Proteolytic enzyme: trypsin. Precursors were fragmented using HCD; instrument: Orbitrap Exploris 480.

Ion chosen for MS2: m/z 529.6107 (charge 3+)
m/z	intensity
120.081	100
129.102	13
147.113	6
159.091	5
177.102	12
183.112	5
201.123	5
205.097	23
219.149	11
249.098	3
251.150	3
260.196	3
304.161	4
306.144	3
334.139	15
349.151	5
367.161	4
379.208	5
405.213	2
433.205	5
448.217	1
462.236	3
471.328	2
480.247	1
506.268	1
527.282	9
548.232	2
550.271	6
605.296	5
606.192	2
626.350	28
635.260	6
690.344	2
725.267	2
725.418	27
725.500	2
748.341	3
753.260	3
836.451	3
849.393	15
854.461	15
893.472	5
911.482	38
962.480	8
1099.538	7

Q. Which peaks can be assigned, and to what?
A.
304.16  y2 +ER
433.21  y3 +E
548.23  y4 +D
635.26  y5 +S
748.34  y6 +L
849.39  y7 +T
962.48  y8 +I
1099.54  y9 +H
550.27  y9^2
605.30  y10-H2O^2
219.15  a2
183.11  int. LS-H2O
201.12  int. LS
251.15  int. HI
379.21  int. IQH
120.08  Imm-F

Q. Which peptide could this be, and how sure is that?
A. VFIQHITLSDEER
Estimated probability: 0.99

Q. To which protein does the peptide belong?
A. Helicase-like transcription factor (HLTF, Q14527), residues 663 to 675.

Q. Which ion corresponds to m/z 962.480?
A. m/z 962.480 = y8; the last 8 residues (ITLSDEER), charge 1+.

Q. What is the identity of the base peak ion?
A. m/z 120.081 is identified as Imm-F, representing the immonium ion of phenylalanine.

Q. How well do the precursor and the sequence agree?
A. The error is +0.2 ppm, given a calculated m/z of 529.6106.